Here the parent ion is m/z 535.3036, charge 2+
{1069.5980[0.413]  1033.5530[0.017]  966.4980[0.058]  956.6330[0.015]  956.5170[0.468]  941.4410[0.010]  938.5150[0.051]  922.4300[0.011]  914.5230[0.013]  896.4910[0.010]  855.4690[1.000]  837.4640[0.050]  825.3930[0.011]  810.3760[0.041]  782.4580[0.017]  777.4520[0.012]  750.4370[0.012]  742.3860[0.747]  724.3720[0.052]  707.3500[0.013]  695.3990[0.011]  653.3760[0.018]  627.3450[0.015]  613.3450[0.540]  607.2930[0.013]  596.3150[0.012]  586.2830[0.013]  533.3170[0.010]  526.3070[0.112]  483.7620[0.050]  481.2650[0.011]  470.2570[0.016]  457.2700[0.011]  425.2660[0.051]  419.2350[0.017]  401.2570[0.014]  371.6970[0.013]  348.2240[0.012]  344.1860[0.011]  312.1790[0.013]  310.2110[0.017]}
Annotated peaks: y7 855.4690, y6 742.3860, y5 613.3450, y8 956.5170, precursor 1069.5980, y4 526.3070, y6-H2O 724.3720, y3 425.2660, y8-H2O 938.5150, y7-H2O 837.4640, b3-H2O 310.2110, y7-H2O++ 419.2350, y8-NH3++ 470.2570, b6-H2O 627.3450, y2 312.1790, y6++ 371.6970, y5-NH3 596.3150, b4 457.2700
Top hit: LTLESTLHR
Confidence: 0.99
Calculated mass: 1068.5928 Da
Precursor mass error: -0.1 ppm
Backbone bonds with an ion: 7 of 8
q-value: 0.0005
Neutral mass: 1068.593 Da

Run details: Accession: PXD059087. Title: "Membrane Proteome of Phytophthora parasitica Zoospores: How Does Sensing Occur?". The sample material stems from Phytophthora nicotianae. Conditions of this sample: material: zoospore cell body membrane fraction; time: zoospore stage; medium: V8 liquid medium, then 2% water agar for 7 days, zoospores released in water; extract: membrane-enriched (Mem-PER), SDS-PAGE gel band in-gel tryptic digest. The digesting enzyme was trypsin. The measurements were made on timsTOF Pro.